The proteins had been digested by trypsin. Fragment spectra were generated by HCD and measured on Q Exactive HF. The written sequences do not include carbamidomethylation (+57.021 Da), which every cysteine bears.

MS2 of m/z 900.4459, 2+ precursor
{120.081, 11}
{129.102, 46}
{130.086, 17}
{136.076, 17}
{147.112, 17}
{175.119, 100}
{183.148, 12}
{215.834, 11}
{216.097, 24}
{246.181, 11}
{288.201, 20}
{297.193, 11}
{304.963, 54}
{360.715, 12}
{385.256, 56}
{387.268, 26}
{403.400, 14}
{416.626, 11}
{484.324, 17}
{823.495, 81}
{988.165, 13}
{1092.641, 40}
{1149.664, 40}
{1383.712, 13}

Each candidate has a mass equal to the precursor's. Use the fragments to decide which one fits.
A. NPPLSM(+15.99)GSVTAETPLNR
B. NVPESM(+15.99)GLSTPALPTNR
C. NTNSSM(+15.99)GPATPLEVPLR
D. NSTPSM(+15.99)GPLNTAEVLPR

Chosen: C (NTNSSM(+15.99)GPATPLEVPLR). The number of matched b and y ions is 1 for A, 1 for B, 9 for C and 3 for D.

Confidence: confident
Assignments: 175.119 [y1] | 216.097 [b2] | 288.201 [y2] | 385.256 [y3] | 484.324 [y4] | 823.495 [y7] | 1092.641 [y10] | 1149.664 [y11] | 1383.712 [y13]